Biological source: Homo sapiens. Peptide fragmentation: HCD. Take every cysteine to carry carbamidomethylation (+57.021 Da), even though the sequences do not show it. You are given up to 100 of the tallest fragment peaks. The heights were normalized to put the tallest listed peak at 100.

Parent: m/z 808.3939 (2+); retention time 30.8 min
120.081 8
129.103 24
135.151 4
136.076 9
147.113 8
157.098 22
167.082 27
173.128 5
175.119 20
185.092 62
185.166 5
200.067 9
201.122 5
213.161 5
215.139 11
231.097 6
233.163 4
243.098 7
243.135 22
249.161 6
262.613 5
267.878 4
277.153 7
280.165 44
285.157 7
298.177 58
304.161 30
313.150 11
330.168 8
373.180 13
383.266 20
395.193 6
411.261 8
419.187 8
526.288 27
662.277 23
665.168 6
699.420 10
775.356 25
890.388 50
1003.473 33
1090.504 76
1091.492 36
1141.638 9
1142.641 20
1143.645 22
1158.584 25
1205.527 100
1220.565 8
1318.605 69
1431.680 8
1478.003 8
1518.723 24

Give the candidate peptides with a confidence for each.
#1 PSILDSLDLNEDER | 0.99

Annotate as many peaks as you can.
a2 = 157.10, b2-H2O = 167.08, internal-SI-CO = 173.13, y1 = 175.12, b2 = 185.09, internal-SI = 201.12, b3-H2O = 280.17, b3 = 298.18, y2 = 304.16, a4 = 383.27, b4 = 411.26, y3 = 419.19, b5 = 526.29, y5 = 662.28, y6 = 775.36, y7 = 890.39, y8 = 1003.47, y9 = 1090.50, y10 = 1205.53, y11 = 1318.61, y12 = 1431.68, y13 = 1518.72

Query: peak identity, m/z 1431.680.
m/z 1431.680 is labelled y12, which refers to the last 12 residues (ILDSLDLNEDER), charge 1+.

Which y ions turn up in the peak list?
y1, y2, y3, y5, y6, y7, y8, y9, y10, y11, y12 and y13.

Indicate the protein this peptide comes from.
Eukaryotic translation initiation factor 2 subunit 1 (EIF2S1, P05198), residues 160 to 173.

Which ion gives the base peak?
That's y10 at m/z 1205.527, in other words the last 10 residues (DSLDLNEDER), charge 1+.